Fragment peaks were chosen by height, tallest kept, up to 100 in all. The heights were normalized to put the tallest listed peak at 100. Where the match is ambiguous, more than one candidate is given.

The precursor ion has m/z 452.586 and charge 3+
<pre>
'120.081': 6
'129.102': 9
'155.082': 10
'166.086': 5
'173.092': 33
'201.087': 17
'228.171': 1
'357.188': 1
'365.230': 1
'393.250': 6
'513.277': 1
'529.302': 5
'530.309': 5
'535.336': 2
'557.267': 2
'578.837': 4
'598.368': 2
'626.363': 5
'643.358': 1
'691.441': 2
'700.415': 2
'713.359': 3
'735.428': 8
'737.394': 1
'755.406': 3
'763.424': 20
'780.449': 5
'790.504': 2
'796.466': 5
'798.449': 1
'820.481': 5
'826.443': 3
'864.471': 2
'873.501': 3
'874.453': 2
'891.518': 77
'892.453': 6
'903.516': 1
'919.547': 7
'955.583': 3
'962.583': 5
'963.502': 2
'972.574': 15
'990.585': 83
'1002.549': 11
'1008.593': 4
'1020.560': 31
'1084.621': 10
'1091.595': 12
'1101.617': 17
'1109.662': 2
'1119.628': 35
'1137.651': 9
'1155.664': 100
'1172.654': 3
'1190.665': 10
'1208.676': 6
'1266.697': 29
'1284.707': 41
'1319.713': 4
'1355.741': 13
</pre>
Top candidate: AEAERVGLHKVF, 99%
Modifications: none | Calculated mass: 1354.7357 Da | Matched intensity: 45% | Bond coverage: 11 of 11 | Protein match: DNA topoisomerase 2-alpha (TOP2A, P11388) | Position in protein: 978-989 | Organism: Homo sapiens | Neutral mass: 1354.736 Da | Residues the ladder does not order: none
Identified fragments:
120.081: imm F
166.086: y1
173.092: a2
201.087: b2
228.171: internal KV
357.188: internal AER
365.230: internal HKV
393.250: y3
513.277: y4-NH3
530.309: y4
557.267: b5
626.363: y5-NH3
700.415: y6
713.359: b7
798.449: a8
826.443: b8
955.583: y8
963.502: b9
1084.621: y9
1091.595: b10
1137.651: y10-H2O
1155.664: y10
1172.654: b11-H2O
1190.665: b11
1266.697: y11-H2O
1284.707: y11
1355.741: prec

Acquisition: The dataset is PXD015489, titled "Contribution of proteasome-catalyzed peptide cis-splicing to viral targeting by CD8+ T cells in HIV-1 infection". Sampled organism(s): Homo sapiens. Sample details: strain: C8166; material: T cell line cells; treatment: uninfected; extract: HLA class I-bound peptides (W6/32 immunoprecipitation). No protease was added before measurement. Instrument | Orbitrap Fusion Lumos.